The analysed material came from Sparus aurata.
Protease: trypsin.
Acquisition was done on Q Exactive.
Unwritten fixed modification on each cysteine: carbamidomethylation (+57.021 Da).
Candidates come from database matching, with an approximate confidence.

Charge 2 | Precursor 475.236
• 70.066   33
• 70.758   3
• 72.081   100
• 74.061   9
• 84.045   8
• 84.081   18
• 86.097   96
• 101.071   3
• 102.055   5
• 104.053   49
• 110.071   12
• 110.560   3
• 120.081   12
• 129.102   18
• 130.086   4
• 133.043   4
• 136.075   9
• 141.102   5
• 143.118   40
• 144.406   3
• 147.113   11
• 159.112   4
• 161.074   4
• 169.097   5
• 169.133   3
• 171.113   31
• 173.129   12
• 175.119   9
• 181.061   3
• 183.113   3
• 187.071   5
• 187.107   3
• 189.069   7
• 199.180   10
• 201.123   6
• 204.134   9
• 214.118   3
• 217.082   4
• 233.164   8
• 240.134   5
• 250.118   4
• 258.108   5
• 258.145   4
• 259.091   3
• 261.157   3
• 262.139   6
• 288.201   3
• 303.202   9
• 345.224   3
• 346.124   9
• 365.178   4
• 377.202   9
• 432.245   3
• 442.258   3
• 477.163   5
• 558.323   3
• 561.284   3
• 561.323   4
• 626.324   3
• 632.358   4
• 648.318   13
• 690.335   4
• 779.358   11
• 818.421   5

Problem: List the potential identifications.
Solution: VAMSEEVGK
Certainty: secure

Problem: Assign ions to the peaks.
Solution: y1 at 147.113 | y2 at 204.134 | y3 at 303.202 | y4 at 432.245 | y5 at 561.284 | y6 at 648.318 | y7 at 779.358 | b2 at 171.113 | y1-H2O at 129.102 | y1-NH3 at 130.086 | y2-NH3 at 187.107 | a2 at 143.118 | int(SE) at 217.082 | int(EE) at 259.091 | int(SEE) at 346.124 | int(MSEE) at 477.163 | imm V at 72.081 | imm E-H2O at 84.045 | imm K-NH3 at 84.081 | imm E at 102.055 | imm M at 104.053

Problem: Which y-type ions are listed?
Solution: y1, y2, y3, y4, y5, y6 and y7.